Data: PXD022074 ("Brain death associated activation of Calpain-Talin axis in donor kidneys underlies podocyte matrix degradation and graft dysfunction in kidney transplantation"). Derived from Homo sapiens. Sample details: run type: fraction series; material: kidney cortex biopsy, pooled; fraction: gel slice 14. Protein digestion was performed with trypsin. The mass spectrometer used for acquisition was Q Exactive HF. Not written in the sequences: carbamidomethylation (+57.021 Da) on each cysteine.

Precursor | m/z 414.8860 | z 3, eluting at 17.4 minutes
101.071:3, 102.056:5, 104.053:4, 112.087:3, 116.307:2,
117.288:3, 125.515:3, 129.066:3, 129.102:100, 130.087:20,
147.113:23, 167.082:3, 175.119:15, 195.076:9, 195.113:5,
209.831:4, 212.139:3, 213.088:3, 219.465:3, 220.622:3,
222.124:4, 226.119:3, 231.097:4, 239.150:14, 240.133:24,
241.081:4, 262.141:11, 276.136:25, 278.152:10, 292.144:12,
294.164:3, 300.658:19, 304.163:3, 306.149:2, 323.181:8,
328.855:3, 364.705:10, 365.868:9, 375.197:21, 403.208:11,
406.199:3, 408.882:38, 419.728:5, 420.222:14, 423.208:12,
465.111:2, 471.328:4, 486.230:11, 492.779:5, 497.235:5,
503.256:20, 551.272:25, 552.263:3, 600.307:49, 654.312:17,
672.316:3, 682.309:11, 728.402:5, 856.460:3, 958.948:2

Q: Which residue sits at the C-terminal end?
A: That is arginine (R).

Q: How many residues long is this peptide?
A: It contains 10 residues.

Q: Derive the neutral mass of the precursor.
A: Subtract 1.00728 from the m/z and multiply the result by 3: 1241.636 Da.

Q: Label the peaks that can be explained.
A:
101.071 → immonium Q
102.056 → a1
112.087 → immonium R-NH3
175.119 → y1
231.097 → a2
241.081 → b2-H2O
292.144 → y5-NH3²⁺
300.658 → y5²⁺
304.163 → y2
328.855 → y8³⁺
364.705 → y6²⁺
375.197 → y3
408.882 → precursor-H2O³⁺
419.728 → y7-H2O²⁺
420.222 → y7-NH3²⁺
486.230 → y4-NH3
492.779 → y8²⁺
497.235 → b4-H2O
503.256 → y4
600.307 → y5
728.402 → y6
856.460 → y7

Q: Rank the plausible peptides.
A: EEKQKPQAER
Match confidence: 99%